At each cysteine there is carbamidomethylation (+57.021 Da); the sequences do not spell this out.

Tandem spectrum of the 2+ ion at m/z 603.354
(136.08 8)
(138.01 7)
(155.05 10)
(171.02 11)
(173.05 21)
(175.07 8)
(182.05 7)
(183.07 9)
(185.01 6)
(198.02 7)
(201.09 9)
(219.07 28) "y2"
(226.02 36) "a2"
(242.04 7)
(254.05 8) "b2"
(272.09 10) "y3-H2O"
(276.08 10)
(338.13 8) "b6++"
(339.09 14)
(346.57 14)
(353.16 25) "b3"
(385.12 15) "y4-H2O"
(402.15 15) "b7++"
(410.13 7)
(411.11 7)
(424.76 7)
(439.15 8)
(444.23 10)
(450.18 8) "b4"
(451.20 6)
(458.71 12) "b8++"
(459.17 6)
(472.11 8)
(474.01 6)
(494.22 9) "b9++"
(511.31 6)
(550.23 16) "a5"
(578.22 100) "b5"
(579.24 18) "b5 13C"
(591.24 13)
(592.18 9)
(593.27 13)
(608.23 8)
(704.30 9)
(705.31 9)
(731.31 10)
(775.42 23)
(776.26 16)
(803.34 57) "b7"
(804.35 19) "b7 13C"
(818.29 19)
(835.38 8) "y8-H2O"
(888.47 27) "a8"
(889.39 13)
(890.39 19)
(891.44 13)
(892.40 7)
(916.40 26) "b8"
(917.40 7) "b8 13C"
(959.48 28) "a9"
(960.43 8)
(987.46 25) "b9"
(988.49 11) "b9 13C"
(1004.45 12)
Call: RPVPQPQLATV
ID confidence: very high
Modified residues: none
Monoisotopic mass: 1204.6928 Da
Explained intensity: 55%
Backbone bonds with an ion: 8 of 10
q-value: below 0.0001
From protein: Ribulose-phosphate 3-epimerase (rpe, Q111M3)
Protein's organism: Trichodesmium erythraeum
Order not fixed by the main ion series: R1-P2, T10-V11

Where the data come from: Sample from Trichodesmium erythraeum IMS101. Conditions of this sample: strain: IMS101. Proteolytic enzyme: trypsin. Which instrument? Orbitrap Fusion. Fragment tolerance: 0.5 m/z.